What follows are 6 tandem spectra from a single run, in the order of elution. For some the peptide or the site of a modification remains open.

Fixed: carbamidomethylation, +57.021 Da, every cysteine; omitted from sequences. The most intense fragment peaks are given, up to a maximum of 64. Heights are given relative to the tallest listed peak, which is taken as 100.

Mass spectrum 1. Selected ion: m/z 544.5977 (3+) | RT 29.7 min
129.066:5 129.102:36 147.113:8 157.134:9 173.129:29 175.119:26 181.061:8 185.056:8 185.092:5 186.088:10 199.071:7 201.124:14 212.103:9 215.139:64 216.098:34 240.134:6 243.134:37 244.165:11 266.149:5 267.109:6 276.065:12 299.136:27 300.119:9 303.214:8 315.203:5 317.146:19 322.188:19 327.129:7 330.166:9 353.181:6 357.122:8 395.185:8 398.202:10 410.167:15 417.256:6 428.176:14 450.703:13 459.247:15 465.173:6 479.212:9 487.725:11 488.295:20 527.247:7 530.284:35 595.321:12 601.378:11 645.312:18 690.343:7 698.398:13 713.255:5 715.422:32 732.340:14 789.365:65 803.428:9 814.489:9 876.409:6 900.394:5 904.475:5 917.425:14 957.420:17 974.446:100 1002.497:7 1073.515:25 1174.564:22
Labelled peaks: 173.129: internal TV-28, 175.119: y1, 186.088: internal GQ, 201.124: internal TV, 215.139: a2, 216.098: internal SQ, 243.134: b2, 299.136: internal SQT-18, 317.146: internal SQT, 322.188: y2, 330.166: b3, 395.185: y7(2+), 450.703: y8-17(2+), 459.247: y3, 479.212: y9-17(2+), 487.725: y9(2+), 530.284: y4, 645.312: y5, 732.340: y6, 789.365: y7, 900.394: y8-17, 917.425: y8, 957.420: y9-17, 974.446: y9, 1073.515: y10, 1174.564: y11
Best match: IQ[+0.9840]SQTVGQGSDAHFR
Estimated confidence: 99%
Alternatives: none in contention

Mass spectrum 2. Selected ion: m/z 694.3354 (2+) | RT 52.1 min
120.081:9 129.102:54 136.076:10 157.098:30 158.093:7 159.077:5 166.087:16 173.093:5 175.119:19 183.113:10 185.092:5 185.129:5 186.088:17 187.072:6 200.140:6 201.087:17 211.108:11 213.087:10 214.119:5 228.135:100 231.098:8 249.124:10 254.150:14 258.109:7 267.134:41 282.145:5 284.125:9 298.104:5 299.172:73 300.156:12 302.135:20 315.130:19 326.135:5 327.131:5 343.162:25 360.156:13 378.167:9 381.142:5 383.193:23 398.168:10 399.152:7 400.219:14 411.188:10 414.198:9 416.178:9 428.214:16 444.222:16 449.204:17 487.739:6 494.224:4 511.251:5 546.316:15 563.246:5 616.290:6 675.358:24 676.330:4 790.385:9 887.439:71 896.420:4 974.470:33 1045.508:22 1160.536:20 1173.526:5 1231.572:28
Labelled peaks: 129.102: a1, 157.098: b1, 158.093: y1-17, 159.077: internal AS, 175.119: y1, 185.092: internal SP, 187.072: internal AD, 200.140: a2, 213.087: internal PD, 228.135: b2, 258.109: internal ADA, 343.162: b3, 399.152: internal PDEG, 414.198: b4, 444.222: y7(2+), 487.739: y8(2+), 546.316: y4, 616.290: y11(2+), 675.358: y5, 790.385: y6, 887.439: y7, 974.470: y8, 1045.508: y9, 1160.536: y10, 1231.572: y11
Best match: [+43.0058]-IADASPDEGWKR
Estimated confidence: 99%
Alternatives: none in contention

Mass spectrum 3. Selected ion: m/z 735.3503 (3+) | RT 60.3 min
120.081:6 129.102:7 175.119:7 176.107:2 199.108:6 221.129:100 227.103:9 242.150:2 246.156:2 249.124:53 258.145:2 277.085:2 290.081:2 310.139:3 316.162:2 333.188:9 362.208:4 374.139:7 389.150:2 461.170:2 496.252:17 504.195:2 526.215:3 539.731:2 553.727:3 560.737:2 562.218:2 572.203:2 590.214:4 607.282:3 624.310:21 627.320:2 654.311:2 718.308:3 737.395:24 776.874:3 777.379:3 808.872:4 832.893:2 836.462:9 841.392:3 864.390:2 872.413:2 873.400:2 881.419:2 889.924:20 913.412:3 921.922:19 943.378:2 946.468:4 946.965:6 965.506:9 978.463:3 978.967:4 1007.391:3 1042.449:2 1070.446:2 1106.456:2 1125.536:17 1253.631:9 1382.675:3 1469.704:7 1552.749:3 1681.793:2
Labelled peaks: 120.081: imm. F, 175.119: y1, 199.108: internal PE-28, 221.129: a2, 227.103: internal PE, 242.150: internal LQ, 246.156: y2, 249.124: b2, 258.145: internal EK, 277.085: internal EM[+15.9949], 290.081: internal CE, 316.162: y3-17, 333.188: y3, 362.208: b3, 374.139: internal PEM[+15.9949], 389.150: internal CEV, 461.170: internal PEM[+15.9949]S, 496.252: y4, 590.214: internal PEM[+15.9949]SE, 607.282: y5-17, 624.310: y5, 627.320: y10(2+), 718.308: internal PEM[+15.9949]SEK, 737.395: y6, 776.874: y13-64(2+), 777.379: y13-64(2+) iso1, 808.872: y13(2+), 836.462: y7, 841.392: y14-64(2+), 864.390: y14-18(2+), 873.400: y14(2+), 889.924: y15-64(2+), 913.412: y15-17(2+), 921.922: y15(2+), 946.468: y16-64(2+), 946.965: y16-64(2+) iso1, 965.506: y8, 978.463: y16(2+), 978.967: y16(2+) iso1, 1125.536: y9, 1253.631: y10, 1382.675: y11, 1469.704: y12, 1552.749: y13-64, 1681.793: y14-64
Best match: TFLPEM[+15.9949]SEKCEVLQYSAR
Estimated confidence: 99%
Alternatives: none in contention

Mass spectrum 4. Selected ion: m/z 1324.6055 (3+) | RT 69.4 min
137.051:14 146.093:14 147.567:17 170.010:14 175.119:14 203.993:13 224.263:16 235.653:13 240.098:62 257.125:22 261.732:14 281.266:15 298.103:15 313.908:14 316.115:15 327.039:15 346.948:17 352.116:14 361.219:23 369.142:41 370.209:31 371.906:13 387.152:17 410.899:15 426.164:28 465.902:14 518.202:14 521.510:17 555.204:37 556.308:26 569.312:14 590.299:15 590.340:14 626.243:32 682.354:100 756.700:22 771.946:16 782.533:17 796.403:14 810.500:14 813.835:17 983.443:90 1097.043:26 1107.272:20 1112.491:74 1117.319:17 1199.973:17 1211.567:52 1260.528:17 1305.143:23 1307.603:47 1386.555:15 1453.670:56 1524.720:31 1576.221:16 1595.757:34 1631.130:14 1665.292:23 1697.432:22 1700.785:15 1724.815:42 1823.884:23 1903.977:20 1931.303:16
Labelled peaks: 175.119: y1, 240.098: b2-17, 257.125: b2, 298.103: internal EGE-18, 316.115: internal EGE, 361.219: y3, 369.142: b3-17, 370.209: internal PSGK, 387.152: internal EGEA, 426.164: b4-17, 555.204: b5-17, 626.243: b6-17, 682.354: y6, 983.443: y9, 1097.043: y21(2+), 1112.491: y10, 1211.567: y11, 1305.143: y25(2+), 1307.603: y12-17, 1453.670: y13, 1524.720: y14, 1595.757: y15, 1665.292: y32(2+), 1700.785: y33(2+), 1724.815: y16, 1823.884: y17
Best match: QQEGEASSQDMTAQ[+0.9840]VTSPSGKVEAAEIVEGEDSAYSVR
Estimated confidence: 60%
Alternatives: QQEGEASSQ[+0.9840]DMTAQVTSPSGKVEAAEIVEGEDSAYSVR, 20%; Q[+0.9840]QEGEASSQDMTAQVTSPSGKVEAAEIVEGEDSAYSVR, 5%
The doubt is over which residue is modified.

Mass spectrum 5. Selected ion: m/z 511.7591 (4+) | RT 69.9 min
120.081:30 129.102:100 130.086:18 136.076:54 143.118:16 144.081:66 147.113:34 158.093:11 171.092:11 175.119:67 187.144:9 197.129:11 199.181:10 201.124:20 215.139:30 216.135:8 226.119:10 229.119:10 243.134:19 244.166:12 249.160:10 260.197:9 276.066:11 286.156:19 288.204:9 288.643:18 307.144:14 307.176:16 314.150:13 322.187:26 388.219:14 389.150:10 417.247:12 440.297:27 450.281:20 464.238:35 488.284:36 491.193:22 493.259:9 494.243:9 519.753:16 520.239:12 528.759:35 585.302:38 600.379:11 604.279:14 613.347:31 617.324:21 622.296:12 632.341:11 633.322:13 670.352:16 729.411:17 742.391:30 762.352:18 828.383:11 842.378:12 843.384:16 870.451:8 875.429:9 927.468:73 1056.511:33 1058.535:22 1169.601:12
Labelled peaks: 120.081: imm. F, 136.076: imm. Y, 158.093: y1-17, 175.119: y1, 187.144: internal IT-28, 197.129: internal IT-18, 201.124: internal DI-28, 215.139: internal IT, 216.135: b2, 229.119: internal DI, 243.134: internal LE, 276.066: internal CD, 307.176: y4(2+), 322.187: y2, 389.150: internal CDI, 450.281: y3, 464.238: y7(2+), 491.193: b4, 519.753: y8-18(2+), 528.759: y8(2+), 585.302: y9(2+), 604.279: b5, 613.347: y4, 670.352: y11(2+), 742.391: y5, 762.352: b7, 870.451: y6, 875.429: b8, 927.468: y7, 1056.511: y8, 1169.601: y9
Best match: SKCDITGLLEGQEYKFR
Estimated confidence: 99%
Alternatives: none in contention

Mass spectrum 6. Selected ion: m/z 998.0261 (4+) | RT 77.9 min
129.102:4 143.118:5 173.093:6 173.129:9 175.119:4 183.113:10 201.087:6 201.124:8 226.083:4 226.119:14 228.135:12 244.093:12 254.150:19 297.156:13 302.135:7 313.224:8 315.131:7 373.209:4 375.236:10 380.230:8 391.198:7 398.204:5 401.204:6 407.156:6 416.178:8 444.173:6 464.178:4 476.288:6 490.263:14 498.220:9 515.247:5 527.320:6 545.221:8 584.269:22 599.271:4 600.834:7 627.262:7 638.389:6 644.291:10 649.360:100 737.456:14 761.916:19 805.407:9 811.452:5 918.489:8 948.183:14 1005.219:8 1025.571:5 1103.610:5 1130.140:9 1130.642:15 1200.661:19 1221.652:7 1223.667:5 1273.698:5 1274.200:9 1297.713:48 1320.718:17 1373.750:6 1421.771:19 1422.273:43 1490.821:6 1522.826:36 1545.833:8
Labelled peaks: 173.093: internal TA, 173.129: a2, 175.119: y1, 183.113: b2-18, 201.087: internal AE, 201.124: b2, 226.083: internal EN-18, 226.119: internal PQ, 228.135: internal GIG, 244.093: internal EN, 254.150: b3-18, 297.156: internal PAQ, 302.135: internal TAE, 315.131: internal AEN, 373.209: a4, 375.236: y3, 380.230: internal PPGK, 391.198: internal YGIG, 398.204: internal PAQT, 401.204: b4, 407.156: internal NEY, 416.178: internal TAEN, 444.173: internal AENE, 464.178: internal NEYG, 490.263: y4, 498.220: b5-17, 515.247: b5, 584.269: internal PAQTAD, 600.834: y11(2+), 627.262: b6-17, 638.389: internal PIKVAE, 644.291: b6, 649.360: y12(2+), 761.916: y14(2+), 805.407: y7, 811.452: y15(2+), 918.489: y8, 948.183: y27(3+), 1103.610: y10, 1130.140: y21(2+), 1130.642: y21(2+) iso1, 1200.661: y11, 1273.698: y24(2+), 1274.200: y24(2+) iso1, 1297.713: y12, 1421.771: y27(2+), 1422.273: y27(2+) iso1, 1522.826: y14
Best match: VTAENEYGIGLPAQTADPIKVAEVPQPPGKITVDDVTR
Estimated confidence: 90%
Alternatives: none in contention

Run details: Organism of origin: Homo sapiens. Recorded for this sample: clinical group: histologically normal; time: fetal; material: heart; extract: basic reversed-phase peptide fractionation; method: basic reversed-phase fractionation, LTQ Orbitrap Elite; fraction: 07. Proteolytic enzyme: trypsin. The spectra were recorded with HCD fragmentation.